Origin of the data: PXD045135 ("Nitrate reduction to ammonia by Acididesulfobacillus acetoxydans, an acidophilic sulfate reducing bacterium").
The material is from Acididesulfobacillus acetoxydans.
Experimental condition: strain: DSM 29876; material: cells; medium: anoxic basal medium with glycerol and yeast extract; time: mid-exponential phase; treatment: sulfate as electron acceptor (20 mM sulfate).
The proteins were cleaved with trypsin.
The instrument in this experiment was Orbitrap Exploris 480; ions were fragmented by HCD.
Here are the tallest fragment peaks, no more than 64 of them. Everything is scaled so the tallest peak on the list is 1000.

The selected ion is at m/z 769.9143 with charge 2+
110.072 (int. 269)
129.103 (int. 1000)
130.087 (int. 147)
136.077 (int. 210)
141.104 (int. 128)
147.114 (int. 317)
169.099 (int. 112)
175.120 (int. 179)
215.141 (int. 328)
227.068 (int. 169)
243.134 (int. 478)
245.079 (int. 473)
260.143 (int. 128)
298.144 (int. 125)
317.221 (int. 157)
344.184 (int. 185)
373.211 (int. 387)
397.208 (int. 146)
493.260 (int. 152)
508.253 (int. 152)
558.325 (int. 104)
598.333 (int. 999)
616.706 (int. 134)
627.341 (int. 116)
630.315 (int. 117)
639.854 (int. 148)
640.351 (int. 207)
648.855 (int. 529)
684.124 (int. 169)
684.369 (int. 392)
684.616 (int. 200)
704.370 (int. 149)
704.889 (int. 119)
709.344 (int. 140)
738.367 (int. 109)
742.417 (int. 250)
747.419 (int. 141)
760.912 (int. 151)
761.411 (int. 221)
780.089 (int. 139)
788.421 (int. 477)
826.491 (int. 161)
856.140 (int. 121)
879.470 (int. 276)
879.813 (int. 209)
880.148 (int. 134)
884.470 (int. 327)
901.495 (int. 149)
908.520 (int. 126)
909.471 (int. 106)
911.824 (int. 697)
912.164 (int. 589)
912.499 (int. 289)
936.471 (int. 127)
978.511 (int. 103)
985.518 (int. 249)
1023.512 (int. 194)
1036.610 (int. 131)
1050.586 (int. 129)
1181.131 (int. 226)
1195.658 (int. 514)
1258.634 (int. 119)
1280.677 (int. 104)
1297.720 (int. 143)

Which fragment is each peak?
- 147.114: y1 +K
- 317.221: y3 +GL
- 747.419: y7
- 884.470: y8 +H
- 985.518: y9 +T
- 493.260: y9^2
- 1195.658: y11 +PL
- 598.333: y11^2
- 648.855: y12^2 +T
- 243.134: b2 +IE
- 344.184: b3 +T
- 129.103: y1-H2O
- 130.087: y1-NH3
- 639.854: y12-H2O^2
- 640.351: y12-NH3^2
- 704.370: y13-H2O^2
- 215.141: a2
- 760.912: parent-H2O^2
- 761.411: parent-NH3^2
- 110.072: imm. H

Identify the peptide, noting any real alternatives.
IETPLTHEMVAGLK
Est. probability: 0.90
Competing matches: none
Probable co-eluting peptide: AVEHAIKGMLPHNSLGAQMFR (3+), giving y1 175.120, b5 508.253, y8 909.471, y9 1023.512, b10 1050.586